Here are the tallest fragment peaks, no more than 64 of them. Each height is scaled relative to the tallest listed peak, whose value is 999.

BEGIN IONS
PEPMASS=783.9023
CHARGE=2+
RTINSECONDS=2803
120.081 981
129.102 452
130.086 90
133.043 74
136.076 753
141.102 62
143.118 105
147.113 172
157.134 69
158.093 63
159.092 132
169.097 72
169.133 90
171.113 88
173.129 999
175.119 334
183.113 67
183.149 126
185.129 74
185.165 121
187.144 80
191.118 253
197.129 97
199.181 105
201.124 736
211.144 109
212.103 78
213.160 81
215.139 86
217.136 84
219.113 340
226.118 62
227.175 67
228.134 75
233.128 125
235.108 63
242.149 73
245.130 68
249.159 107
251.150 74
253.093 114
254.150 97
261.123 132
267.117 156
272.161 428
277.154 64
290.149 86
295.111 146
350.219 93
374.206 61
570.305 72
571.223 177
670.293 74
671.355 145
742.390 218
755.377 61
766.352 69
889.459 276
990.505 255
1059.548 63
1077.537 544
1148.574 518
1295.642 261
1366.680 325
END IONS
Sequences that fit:
#1 TVAFASTFATFFTR (confidence 99%)
Modifications: none | Elemental formula: C75H107N17O20 | Monoisotopic mass: 1565.7878 Da | Error: +1.4 ppm | Bonds covered: 10 of 13 | Species: Gallus gallus | Order not shown by the fragments: T1-V2, F11-T13
Interpreted peaks:
- imm(F), 120.081
- VA-28 internal, 143.118
- y1-17, 158.093
- VA internal, 171.113
- a2, 173.129
- y1, 175.119
- b2-18, 183.113
- AF-28 internal, 191.118
- b2, 201.124
- AF internal, 219.113
- b3-18, 254.150
- b3, 272.161
- AFA internal, 290.149
- y4, 570.305
- y5, 671.355
- y6, 742.390
- y7, 889.459
- y8, 990.505
- y9, 1077.537
- y10, 1148.574
- y11, 1295.642
- y12, 1366.680

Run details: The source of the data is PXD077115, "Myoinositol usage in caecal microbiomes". This one is from Gallus gallus. Culture cell pellets washed in PBS, lysed in SDS buffer, SDS-PAGE with in-gel trypsin digestion, C18 stage-tip cleanup; label-free LC-MS/MS on Orbitrap; protein-SIP analysis with Sipros4. The proteins were cleaved with trypsin. Spectra were acquired by HCD fragmentation; the instrument was Q Exactive HF.